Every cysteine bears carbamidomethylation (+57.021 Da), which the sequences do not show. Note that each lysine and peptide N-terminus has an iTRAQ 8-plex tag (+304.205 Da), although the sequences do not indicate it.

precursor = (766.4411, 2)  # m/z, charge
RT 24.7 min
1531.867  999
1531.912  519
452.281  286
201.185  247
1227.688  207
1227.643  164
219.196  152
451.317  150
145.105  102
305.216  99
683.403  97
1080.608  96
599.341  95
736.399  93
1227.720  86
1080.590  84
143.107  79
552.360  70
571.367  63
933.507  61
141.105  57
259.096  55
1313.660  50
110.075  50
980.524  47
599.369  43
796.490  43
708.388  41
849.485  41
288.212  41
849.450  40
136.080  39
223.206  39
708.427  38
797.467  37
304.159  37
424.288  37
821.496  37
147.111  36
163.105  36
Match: FFHLMTK
Confidence in the match: secure, 99%
PTMs: only the fixed ones; Chemical formula: C59[13C]14H114N16[15N]2O15S; Theoretical neutral mass: 1530.8842 Da; Precursor mass error: -10.8 ppm; Explained intensity: 24%; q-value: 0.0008; Order not shown by the fragments: none
Interpreted peaks:
1531.867  999 (?)
1531.912  519 (?)
452.281  286 (b1)
201.185  247 (?)
1227.688  207 (?)
1227.643  164 (?)
219.196  152 (?)
451.317  150 (y1)
145.105  102 (?)
305.216  99 (?)
683.403  97 (y3)
1080.608  96 (y6)
599.341  95 (b2)
736.399  93 (b3)
1227.720  86 (?)
1080.590  84 (?)
143.107  79 (?)
552.360  70 (y2)
571.367  63 (?)
933.507  61 (?)
141.105  57 (?)
259.096  55 (?)
1313.660  50 (?)
110.075  50 (?)
980.524  47 (b5)
599.369  43 (?)
796.490  43 (y4)
708.388  41 (?)
849.485  41 (b4)
288.212  41 (?)
849.450  40 (?)
136.080  39 (?)
223.206  39 (?)
708.427  38 (?)
797.467  37 (?)
304.159  37 (?)
424.288  37 (a1)
821.496  37 (a4)
147.111  36 (?)
163.105  36 (?)

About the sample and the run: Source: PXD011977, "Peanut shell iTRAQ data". Organism of origin: Arachis hypogaea. Enzyme used for proteolysis: trypsin. Analysis was carried out on TripleTOF 5600.